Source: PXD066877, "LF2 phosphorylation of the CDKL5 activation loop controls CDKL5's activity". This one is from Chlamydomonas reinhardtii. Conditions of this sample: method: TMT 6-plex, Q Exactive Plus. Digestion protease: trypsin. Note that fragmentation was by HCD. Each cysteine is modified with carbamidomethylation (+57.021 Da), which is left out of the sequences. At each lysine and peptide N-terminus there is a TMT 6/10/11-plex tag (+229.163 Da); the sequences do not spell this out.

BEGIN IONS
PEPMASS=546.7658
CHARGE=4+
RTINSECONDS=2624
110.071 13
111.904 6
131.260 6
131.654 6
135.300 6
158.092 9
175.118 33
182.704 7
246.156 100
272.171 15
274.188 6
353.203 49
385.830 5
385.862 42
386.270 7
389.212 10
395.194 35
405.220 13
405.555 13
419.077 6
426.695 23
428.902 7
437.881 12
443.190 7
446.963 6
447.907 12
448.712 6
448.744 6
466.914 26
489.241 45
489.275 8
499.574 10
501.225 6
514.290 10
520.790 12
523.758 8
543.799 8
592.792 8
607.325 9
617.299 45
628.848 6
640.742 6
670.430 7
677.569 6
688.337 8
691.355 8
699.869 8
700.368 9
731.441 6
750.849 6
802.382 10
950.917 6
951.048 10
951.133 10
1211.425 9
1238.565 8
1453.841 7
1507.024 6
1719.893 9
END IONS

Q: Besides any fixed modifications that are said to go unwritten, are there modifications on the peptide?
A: Reportable modification: yes; phosphorylation on S3.

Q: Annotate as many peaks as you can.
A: 175.118 (y1 +R); 246.156 (y2 +A); 489.241 (y5 +GAD); 617.299 (y7 +GA); 688.337 (y8 +A); 802.382 (y10 +GG); 386.270 (b1 +R); 523.758 (b6^2); 395.194 (b7^3 +H); 437.881 (b9^3 +AG); 499.574 (b12^3 +AGG); 158.092 (y1-NH3); 607.325 (b9-H3PO4^2); 699.869 (b12-H3PO4^2); 110.071 (imm(H)); 700.368 (b12-H3PO4^2 iso1)

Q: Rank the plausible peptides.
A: {"RHS[Phospho]REAHAGAGGAGAGADAR": "99%"}

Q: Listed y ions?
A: y1, y2, y5, y7, y8 and y10.

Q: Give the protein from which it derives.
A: Protein kinase domain-containing protein (CHLRE_10g434500v5, A0A2K3DA31), residues 1310 to 1329.

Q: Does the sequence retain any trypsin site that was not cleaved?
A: 2, namely after R1 and R4.